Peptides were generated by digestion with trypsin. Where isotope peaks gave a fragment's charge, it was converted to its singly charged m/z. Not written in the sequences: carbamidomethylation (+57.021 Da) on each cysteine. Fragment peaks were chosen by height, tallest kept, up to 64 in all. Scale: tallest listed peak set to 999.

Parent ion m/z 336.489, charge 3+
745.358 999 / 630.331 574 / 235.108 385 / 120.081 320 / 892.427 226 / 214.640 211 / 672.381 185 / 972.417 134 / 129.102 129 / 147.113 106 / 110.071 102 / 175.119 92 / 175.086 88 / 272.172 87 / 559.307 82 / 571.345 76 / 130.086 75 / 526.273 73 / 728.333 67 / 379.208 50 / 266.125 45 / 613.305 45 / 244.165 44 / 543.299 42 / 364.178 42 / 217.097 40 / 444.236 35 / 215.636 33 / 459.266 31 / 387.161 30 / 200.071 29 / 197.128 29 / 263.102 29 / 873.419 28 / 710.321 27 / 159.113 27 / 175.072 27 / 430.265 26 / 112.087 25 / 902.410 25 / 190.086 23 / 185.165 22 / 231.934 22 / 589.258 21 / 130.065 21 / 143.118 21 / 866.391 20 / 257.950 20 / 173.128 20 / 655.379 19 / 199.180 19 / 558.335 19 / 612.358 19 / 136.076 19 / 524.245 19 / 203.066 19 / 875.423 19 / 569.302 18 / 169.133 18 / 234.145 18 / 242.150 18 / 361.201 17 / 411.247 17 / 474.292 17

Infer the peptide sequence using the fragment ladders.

A precursor at m/z 336.489 with charge 3+ means a neutral mass of 1006.445 Da.

In the y series, reading runs from the C-terminus and begins at water plus a proton (19.018):
y1 175.119: +156.101 = R
y2 272.172: +97.053 = P
y4 543.299: +271.127 = a gap (could be D + R, in either order)
y5 630.331: +87.032 = S
y6 745.358: +115.027 = D
y7 892.427: +147.069 = F
Beyond the last y ion, up to the whole peptide (MH+): 115.03 = D

What the steps support is DFDS[271.127 Da]PR; they leave the rest open.

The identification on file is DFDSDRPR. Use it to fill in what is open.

- DR: calculated 271.128, observed 271.127
Whole peptide: calculated 1006.447 Da, measured 1006.445.

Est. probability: 99%
Identified fragments: 112.087 immonium R-NH3 | 120.081 immonium F | 175.072 int(DS-CO) | 175.119 y1+ | 203.066 int(DS) | 214.640 y3++ | 235.108 a2+ | 263.102 b2+ | 272.172 y2+ | 364.178 y6-H2O++ | 411.247 y3-NH3+ | 526.273 y4-NH3+ | 543.299 y4+ | 613.305 y5-NH3+ | 630.331 y5+ | 728.333 y6-NH3+ | 745.358 y6+ | 892.427 y7+